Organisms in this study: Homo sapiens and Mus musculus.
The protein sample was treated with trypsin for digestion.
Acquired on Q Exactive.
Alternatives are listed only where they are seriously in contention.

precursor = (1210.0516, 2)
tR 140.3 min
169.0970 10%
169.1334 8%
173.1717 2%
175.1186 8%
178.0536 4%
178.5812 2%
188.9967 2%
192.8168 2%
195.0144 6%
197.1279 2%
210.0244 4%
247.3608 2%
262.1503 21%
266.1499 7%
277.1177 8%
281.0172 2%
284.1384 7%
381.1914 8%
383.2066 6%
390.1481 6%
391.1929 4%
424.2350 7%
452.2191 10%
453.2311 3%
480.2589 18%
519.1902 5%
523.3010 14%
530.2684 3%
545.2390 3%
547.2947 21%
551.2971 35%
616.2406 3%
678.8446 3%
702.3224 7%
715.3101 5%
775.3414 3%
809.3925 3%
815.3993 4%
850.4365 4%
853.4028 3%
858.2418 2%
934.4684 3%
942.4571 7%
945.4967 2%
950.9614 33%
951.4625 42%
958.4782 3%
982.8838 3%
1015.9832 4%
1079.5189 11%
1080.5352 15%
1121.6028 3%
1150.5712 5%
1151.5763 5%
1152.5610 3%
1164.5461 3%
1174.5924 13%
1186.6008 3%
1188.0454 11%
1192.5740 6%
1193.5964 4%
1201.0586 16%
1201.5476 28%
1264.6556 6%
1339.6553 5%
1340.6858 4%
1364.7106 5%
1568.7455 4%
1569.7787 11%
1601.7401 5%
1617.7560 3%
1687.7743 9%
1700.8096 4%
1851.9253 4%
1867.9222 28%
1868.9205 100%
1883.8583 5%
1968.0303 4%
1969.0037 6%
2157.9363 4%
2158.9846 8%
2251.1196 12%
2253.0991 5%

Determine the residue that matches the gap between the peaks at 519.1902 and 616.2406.
The observed gap, 97.0504, agrees with the residue mass of proline (P), 97.0528.

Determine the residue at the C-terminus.
That is arginine (R).

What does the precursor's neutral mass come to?
2418.089 Da, where the mass equals 2 times (m/z − 1.00728).

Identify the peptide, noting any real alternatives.
(pyro)-QMFEPVSC(cam)TFTYLLGDRESR
Probability correct: 99%

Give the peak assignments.
| m/z | ion |
|---|---|
| 175.1186 | y1 +R |
| 262.1503 | y2 +S |
| 391.1929 | y3 +E |
| 547.2947 | y4 +R |
| 945.4967 | y8 |
| 678.8446 | y11²⁺ +FTY |
| 1617.7560 | y13 +C(cam)T |
| 809.3925 | y13²⁺ |
| 950.9614 | y16²⁺ +PVS |
| 390.1481 | b3 +(pyro)-QMF |
| 519.1902 | b4 +E |
| 616.2406 | b5 +P |
| 715.3101 | b6 +V |
| 2157.9363 | b18 |
| 530.2684 | y4-NH3 |
| 702.3224 | y6-NH3 |
| 815.3993 | y7-NH3 |
| 1339.6553 | y11-NH3 |
| 1687.7743 | y14-NH3 |
| 942.4571 | y16-NH3²⁺ |
| 1201.0586 | precursor-H2O²⁺ |
| 1201.5476 | precursor-NH3²⁺ |
| 545.2390 | int PVSC(cam)T |
| 951.4625 | y16²⁺ M+1 |
Likely interfering peptide: APPWVPAMGFTLAPSLGC(cam)FVGSR (2+, m/z 1209.61): b2 169.0970, b3 266.1499, b5 551.2971, y11 1150.5712, y18 1867.9222